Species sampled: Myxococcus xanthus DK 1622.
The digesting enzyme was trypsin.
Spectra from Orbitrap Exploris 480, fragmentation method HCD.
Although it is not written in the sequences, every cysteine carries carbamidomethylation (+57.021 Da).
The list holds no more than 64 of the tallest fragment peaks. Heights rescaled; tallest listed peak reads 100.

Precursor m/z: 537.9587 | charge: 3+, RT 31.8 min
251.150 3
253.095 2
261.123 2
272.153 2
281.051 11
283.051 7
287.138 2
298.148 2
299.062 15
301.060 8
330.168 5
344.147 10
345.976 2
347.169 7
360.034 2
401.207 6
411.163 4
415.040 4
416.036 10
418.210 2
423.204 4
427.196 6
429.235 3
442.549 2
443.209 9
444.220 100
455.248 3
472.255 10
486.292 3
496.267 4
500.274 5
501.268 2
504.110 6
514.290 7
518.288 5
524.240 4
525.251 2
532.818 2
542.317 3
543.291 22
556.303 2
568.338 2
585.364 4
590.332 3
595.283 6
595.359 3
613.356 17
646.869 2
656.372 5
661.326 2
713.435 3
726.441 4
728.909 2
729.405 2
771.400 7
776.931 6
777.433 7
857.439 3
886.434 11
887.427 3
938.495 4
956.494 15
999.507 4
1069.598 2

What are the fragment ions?
347.169: y3
444.220: y4
543.291: y5
272.153: y5++
656.372: y6
771.400: y7
886.434: y8
999.507: y9
401.207: b4
514.290: b5
613.356: b6
726.441: b7
956.494: b9
427.196: y4-NH3
938.495: b9-H2O
486.292: a5
585.364: a6
330.168: int(SEL)
344.147: int(IDD)
429.235: int(SELV)

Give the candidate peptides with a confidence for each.
LASELVIDDIVPGDR [99%]

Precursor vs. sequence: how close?
m/z (calc) = 537.9578; error = +1.7 ppm.

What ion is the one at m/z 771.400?
m/z 771.400 represents y7, namely the last 7 residues (DIVPGDR), charge 1+.

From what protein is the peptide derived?
Carboxyl transferase domain protein (MXAN_3759, Q1D5Y2), residues 470 to 484.

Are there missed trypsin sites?
No, none.